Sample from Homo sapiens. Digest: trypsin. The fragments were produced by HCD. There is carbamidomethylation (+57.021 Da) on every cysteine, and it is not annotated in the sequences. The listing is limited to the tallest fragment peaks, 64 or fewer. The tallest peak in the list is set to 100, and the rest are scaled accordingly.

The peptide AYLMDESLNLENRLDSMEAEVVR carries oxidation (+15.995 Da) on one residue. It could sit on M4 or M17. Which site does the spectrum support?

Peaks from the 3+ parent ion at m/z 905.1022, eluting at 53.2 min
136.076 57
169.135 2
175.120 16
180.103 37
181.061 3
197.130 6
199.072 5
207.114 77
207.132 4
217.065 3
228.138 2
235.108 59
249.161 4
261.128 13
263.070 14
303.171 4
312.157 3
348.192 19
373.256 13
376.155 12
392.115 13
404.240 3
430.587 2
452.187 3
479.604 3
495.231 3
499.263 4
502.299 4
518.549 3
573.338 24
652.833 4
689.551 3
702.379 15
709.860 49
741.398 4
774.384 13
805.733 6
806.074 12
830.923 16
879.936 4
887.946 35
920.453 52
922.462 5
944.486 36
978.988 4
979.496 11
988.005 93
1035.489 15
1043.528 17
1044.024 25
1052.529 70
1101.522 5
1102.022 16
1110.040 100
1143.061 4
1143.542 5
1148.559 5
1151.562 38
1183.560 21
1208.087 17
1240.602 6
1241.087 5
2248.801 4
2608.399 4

The location is M4: AYLM(ox)DESLNLENRLDSMEAEVVR. Placement on M4 fits y17^2 at 988.005, y18^2 at 1052.529 and y19^2 at 1110.040; placement on M17 does not.

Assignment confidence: very strong
Labelled peaks: y1 = 175.120, y3 = 373.256, y4 = 502.299, y5 = 573.338, y6 = 702.379, y8 = 920.453, y9 = 1035.489, y10 = 1148.559, y11^2 = 652.833, y12^2 = 709.860, y13^2 = 774.384, y14^2 = 830.923, y15^2 = 887.946, y16^2 = 944.486, y17^2 = 988.005, y18^2 = 1052.529, y19^2 = 1110.040, y20^2 = 1183.560, b2 = 235.108, b3 = 348.192, b4 = 495.231, y17-H2O^2 = 978.988, y17-NH3^2 = 979.496, y18-H2O^2 = 1043.528, y18-NH3^2 = 1044.024, y19-NH3^2 = 1101.522, y20-CH4SO^2 = 1151.562, a2 = 207.114, internal LN = 228.138, internal LM(ox) = 261.128, internal M(ox)D = 263.070, internal LM(ox)D = 376.155, internal M(ox)DE = 392.115, internal NRLD = 499.263, imm Y = 136.076